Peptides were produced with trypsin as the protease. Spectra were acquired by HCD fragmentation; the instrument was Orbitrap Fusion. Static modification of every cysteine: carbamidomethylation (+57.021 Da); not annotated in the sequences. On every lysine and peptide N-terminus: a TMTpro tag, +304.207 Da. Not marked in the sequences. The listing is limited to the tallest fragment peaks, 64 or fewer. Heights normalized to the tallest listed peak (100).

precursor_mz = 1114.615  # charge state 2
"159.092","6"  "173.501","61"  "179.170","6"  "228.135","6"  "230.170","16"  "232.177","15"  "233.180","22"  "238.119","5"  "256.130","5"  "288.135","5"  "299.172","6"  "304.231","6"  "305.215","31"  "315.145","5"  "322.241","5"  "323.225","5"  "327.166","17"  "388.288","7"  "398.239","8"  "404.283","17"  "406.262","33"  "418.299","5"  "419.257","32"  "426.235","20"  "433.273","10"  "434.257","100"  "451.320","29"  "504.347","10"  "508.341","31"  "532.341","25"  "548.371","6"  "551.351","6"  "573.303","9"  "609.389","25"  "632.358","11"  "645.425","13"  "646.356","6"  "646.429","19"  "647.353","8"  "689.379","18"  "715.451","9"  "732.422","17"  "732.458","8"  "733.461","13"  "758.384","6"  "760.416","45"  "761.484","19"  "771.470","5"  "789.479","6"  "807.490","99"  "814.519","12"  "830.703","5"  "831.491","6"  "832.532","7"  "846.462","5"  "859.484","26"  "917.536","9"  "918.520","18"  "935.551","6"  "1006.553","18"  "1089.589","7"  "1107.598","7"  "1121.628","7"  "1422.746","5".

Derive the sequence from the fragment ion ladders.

Precursor m/z 1114.615, charge 2+, neutral mass 2227.215 Da.

y ladder, starting at 19.018 for water plus a proton, read from the C-terminus:
y1 451.320: +432.302 = K(+304.21)
y2 508.341: +57.021 = G
y3 609.389: +101.048 = T
y5 807.490: +198.101 = a gap that could be P + T
y6 935.551: +128.061 = Q
y7 1121.628: +186.077 = W
Delta (MH+ - last y): 1106.59 = an unassigned stretch

From a start of one proton (1.007), the b ions read from the N-terminal end:
b1 434.257: +433.250 = E with the terminal +304.21
b3 632.358: +198.101 = a gap that could be P + T
b4 689.379: +57.021 = G
b5 760.416: +71.037 = A
b6 859.484: +99.068 = V
b7 1006.553: +147.069 = F
b8 1107.598: +101.045 = T

The steps fix E[gap 198.101]GAVFTWQ[gap 198.101]TGK, where a mass stands for residues that they leave open.

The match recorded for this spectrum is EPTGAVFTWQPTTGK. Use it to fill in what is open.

PT weighs 198.100, for the gap of 198.101.
PT weighs 198.100, for the gap of 198.101.
Whole peptide: calculated 2227.213 Da, measured 2227.215.

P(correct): 0.99
What each peak is:
- 159.09: imm W
- 228.14: GAV internal
- 238.12: PTG-H2O internal
- 256.13: PTG internal
- 288.14: TW internal
- 305.22: tag ion
- 315.15: WQ internal
- 327.17: QPT internal
- 406.26: a1
- 426.24: PTGAV internal
- 434.26: b1
- 451.32: y1
- 508.34: y2
- 573.30: PTGAVF internal
- 609.39: y3
- 632.36: b3
- 689.38: b4
- 732.42: a5
- 760.42: b5
- 789.48: y5-H2O
- 807.49: y5
- 831.49: a6
- 859.48: b6
- 917.54: y6-H2O
- 918.52: y6-NH3
- 935.55: y6
- 1006.55: b7
- 1089.59: b8-H2O
- 1107.60: b8
- 1121.63: y7